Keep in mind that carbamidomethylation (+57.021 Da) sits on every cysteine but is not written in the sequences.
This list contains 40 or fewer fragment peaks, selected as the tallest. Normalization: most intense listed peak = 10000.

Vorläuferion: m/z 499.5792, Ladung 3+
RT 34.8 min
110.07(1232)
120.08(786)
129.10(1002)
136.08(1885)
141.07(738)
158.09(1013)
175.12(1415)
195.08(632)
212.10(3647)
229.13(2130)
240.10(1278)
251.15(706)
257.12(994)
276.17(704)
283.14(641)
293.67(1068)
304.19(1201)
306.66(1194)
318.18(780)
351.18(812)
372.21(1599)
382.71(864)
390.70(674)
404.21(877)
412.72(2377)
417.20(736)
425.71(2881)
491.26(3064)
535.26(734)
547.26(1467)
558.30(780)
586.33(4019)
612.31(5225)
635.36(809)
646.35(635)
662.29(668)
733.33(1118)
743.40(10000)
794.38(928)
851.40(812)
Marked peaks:
| m/z | ion |
|---|---|
| 175.12 | y1 |
| 547.26 | y4 |
| 662.29 | y5 |
| 733.33 | y6 |
| 635.36 | b5 |
| 318.18 | b5++ |
| 382.71 | b6++ |
| 158.09 | y1-NH3 |
| 110.07 | immonium H |
Plausible peptides:
* ILRDHEADGWER - highly likely
Modifications: none
Formula: C64H97N21O21
Backbone bonds with an ion: 5 of 11
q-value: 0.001
Measured neutral mass: 1495.716 Da
Stretches of unproven order: I1-H5, G9-E11

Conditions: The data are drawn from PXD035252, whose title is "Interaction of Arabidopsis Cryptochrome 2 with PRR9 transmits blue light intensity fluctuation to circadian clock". The analysed material came from Arabidopsis thaliana. Digested with trypsin. Instrument: Orbitrap Fusion Lumos; fragmentation: HCD.